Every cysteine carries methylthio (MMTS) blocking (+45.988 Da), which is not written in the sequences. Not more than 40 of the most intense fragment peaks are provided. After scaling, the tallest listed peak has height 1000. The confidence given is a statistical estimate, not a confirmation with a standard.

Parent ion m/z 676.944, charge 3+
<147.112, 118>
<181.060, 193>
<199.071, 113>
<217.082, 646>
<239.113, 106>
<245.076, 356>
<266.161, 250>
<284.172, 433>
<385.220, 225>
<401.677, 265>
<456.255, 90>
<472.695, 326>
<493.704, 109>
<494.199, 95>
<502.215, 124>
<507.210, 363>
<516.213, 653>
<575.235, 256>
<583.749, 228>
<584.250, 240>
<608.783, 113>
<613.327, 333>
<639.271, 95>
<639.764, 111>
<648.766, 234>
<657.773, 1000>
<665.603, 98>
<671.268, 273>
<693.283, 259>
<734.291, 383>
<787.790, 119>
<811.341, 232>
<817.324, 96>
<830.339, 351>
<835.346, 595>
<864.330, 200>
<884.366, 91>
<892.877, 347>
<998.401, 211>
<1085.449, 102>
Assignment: DEYERHNSYTCEATHK
ID confidence: 0.99
Chemical formula: C83H121N25O31S2
Calculated mass: 2027.8102 Da
Intensity explained: 66%
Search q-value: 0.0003
Observed mass: 2027.810 Da
Order taken from the database: D1-E2, E4-R5, C11-E12
What each peak is: {"y1": 147.112, "y2": 284.172, "y3": 385.220, "y4": 456.255, "y6": 734.291, "y7": 835.346, "y8": 998.401, "y9": 1085.449, "y13++": 811.341, "y14++": 892.877, "b2": 245.076, "b5": 693.283, "b6": 830.339, "b7++": 472.695, "b8++": 516.213, "y2-H2O": 266.161, "y7-H2O": 817.324, "y14-NH3++": 884.366, "b8-H2O++": 507.210, "b10-H2O++": 639.271, "b10-NH3++": 639.764, "b14-H2O++": 864.330, "a2": 217.082, "precursor-NH3+++": 671.268, "internal TH": 239.113}

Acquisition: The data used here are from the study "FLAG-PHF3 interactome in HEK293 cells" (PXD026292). organism=Homo sapiens. Experimental condition: strain: HEK293T; material: cells (anti-FLAG immunoprecipitate); treatment: empty vector control; time: 48 h after transfection; extract: glycine eluate, trypsin digest. The protein sample was treated with trypsin for digestion. Instrument = Q Exactive; fragmentation = HCD.